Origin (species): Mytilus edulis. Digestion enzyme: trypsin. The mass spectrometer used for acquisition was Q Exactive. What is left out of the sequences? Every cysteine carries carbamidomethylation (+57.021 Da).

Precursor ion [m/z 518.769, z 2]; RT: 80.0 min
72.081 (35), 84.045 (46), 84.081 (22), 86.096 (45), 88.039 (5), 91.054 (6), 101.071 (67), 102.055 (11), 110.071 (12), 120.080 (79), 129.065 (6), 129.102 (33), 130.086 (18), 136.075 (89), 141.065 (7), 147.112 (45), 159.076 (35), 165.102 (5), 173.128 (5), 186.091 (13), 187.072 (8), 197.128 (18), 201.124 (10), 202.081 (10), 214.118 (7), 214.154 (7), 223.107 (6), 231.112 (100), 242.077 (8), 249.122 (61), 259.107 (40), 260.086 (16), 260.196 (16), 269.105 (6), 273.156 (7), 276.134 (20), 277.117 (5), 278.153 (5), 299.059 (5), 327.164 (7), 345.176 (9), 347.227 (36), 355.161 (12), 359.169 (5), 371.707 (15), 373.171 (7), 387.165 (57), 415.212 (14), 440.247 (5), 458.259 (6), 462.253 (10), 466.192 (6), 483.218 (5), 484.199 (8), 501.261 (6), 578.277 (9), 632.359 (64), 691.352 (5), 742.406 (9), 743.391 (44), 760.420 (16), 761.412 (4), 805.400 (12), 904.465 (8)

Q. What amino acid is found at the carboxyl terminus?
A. Lysine, written K.

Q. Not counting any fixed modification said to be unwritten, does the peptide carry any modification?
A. No.

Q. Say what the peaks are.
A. {"84.045": "Imm-E-H2O", "84.081": "Imm-K-NH3", "86.096": "Imm-L/I", "88.039": "Imm-D", "101.071": "Imm-Q", "102.055": "a1+", "120.080": "Imm-F", "129.102": "y1-H2O+", "130.086": "y1-NH3+", "147.112": "y1+", "173.128": "internal SL-CO", "201.124": "internal SL", "242.077": "internal GDS-H2O", "249.122": "a2+", "259.107": "b2-H2O+", "260.086": "internal GDS", "260.196": "y2+", "276.134": "internal FQ", "277.117": "b2+", "347.227": "y3+", "371.707": "y7-H2O++", "373.171": "internal LGDS", "387.165": "b3-H2O+", "462.253": "y4+", "501.261": "y5-H2O+", "632.359": "y6+", "742.406": "y7-H2O+", "743.391": "y7-NH3+", "760.420": "y7+"}

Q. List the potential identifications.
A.
#1 EFQLGDSLK 0.99

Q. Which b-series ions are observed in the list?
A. b2.